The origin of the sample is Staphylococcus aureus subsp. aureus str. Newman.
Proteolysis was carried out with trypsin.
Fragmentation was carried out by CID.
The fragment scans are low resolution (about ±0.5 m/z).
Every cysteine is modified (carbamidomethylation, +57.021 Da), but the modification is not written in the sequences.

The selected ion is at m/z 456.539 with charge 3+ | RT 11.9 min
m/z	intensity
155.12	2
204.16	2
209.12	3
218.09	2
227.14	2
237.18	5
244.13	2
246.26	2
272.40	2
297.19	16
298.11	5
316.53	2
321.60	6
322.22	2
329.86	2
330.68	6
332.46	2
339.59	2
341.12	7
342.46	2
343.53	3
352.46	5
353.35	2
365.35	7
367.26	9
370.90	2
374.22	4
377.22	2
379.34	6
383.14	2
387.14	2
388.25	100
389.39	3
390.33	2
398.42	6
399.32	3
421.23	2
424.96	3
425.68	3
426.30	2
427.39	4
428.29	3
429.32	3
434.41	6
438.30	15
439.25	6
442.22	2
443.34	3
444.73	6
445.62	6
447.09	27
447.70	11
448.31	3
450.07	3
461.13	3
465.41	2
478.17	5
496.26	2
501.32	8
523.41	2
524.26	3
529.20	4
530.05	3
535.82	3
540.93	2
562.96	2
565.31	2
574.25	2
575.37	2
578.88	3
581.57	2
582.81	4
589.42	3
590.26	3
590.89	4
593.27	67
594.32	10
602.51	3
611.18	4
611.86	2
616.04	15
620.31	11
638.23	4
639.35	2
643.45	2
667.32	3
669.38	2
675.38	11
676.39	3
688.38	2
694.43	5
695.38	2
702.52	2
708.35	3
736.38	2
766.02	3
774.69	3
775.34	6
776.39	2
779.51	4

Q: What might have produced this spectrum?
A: HCYKADPEYGK
Reliability: high
Lower-ranked matches: n/a

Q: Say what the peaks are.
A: 367.26 (y3+) | 593.27 (y5+) | 297.19 (y5++) | 708.35 (y6+) | 616.04 (y10++) | 461.13 (b3+) | 775.34 (b6+) | 388.25 (b6++) | 501.32 (b8++) | 594.32 (y5+ isotope) | 776.39 (b6+ isotope)

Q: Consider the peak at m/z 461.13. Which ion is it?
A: The ion b3+ accounts for m/z 461.13: the first 3 residues (HCY), charge 1+.

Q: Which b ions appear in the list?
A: b3, b6 and b8.

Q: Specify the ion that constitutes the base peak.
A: m/z 388.25, ion b6++, the first 6 residues (HCYKAD), charge 2+.

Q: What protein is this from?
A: Catalase (katA, Q9L4S1), residues 467 to 477 (shared; other genes: 5).